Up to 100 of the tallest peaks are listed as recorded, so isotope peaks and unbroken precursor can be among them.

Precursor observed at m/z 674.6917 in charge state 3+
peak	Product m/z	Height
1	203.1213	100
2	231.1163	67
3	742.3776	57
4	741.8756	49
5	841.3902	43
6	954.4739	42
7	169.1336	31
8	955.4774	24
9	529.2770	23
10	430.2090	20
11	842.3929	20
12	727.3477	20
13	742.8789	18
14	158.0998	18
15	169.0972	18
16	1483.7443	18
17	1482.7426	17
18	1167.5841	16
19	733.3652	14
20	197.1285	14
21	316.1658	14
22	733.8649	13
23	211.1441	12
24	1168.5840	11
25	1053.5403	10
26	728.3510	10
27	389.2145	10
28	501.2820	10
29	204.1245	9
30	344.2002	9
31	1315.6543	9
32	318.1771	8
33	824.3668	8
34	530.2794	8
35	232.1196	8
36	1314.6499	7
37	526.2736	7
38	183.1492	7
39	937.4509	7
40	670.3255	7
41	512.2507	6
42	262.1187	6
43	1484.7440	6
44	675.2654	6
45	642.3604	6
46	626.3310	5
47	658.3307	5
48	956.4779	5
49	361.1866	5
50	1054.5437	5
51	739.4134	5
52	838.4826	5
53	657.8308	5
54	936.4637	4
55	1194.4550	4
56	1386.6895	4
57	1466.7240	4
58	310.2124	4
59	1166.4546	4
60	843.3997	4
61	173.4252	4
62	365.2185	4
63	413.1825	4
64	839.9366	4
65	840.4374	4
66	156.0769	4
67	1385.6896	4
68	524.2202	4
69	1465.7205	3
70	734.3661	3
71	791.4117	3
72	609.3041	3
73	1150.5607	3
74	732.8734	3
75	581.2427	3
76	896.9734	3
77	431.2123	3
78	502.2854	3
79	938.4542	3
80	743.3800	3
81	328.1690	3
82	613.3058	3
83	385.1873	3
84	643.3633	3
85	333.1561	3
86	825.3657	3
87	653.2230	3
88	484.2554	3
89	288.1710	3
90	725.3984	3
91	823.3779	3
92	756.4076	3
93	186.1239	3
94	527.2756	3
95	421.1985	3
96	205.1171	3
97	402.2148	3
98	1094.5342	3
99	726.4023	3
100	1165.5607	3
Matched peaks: 318.18 y3; 389.21 y4; 526.27 y5; 613.31 y6; 670.33 y7; 727.35 y8; 841.39 y9; 421.20 y9^2+; 954.47 y10; 1053.54 y11; 1167.58 y12; 1314.65 y13; 657.83 y13^2+; 1385.69 y14; 1482.74 y15; 741.88 y15^2+; 791.41 y16^2+; 839.94 y17^2+; 231.12 b2; 344.20 b3; 823.38 y9-H2O; 824.37 y9-NH3; 936.46 y10-H2O; 937.45 y10-NH3; 1150.56 y12-NH3; 1465.72 y15-NH3; 732.87 y15-H2O^2+; 733.37 y15-NH3^2+; 203.12 a2; 169.10 internal-PA; 169.13 internal-PV-CO; 183.15 internal-LP-CO; 197.13 internal-PV; 211.14 internal-LP; 262.12 internal-FN; 310.21 internal-VLP; 316.17 internal-PAF; 333.16 internal-AFN; 361.19 internal-FNV; 365.22 internal-PVPA; 430.21 internal-PAFN; 529.28 internal-PAFNV; 626.33 internal-PVPAFN; 642.36 internal-PAFNVI; 204.12 a2 M+1; 232.12 b2 M+1; 431.21 internal-PAFN M+1; 527.28 y5 M+1; 530.28 internal-PAFNV M+1; 643.36 internal-PAFNVI M+1; 658.33 y13^2+ M+1; 728.35 y8 M+1; 733.86 y15-NH3^2+ M+1; 734.37 y15-NH3^2+ M+2; 742.38 y15^2+ M+1; 742.88 y15^2+ M+2; 743.38 y15^2+ M+3; 825.37 y9-NH3 M+1; 840.44 y17^2+ M+1; 842.39 y9 M+1; 843.40 y9 M+2; 938.45 y10-NH3 M+1; 955.48 y10 M+1; 956.48 y10 M+2; 1054.54 y11 M+1; 1168.58 y12 M+1; 1315.65 y13 M+1; 1386.69 y14 M+1; 1466.72 y15-NH3 M+1; 1483.74 y15 M+1; 1484.74 y15 M+2
Best match: MVLPVPAFNVINGGSHAGNK (prob. 99%)
PTMs: none
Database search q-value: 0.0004
Order not fixed by the main ion series: M1-V2, G18-K20

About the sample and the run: The proteins underwent trypsin digestion. Spectra from Orbitrap Fusion, fragmentation method HCD.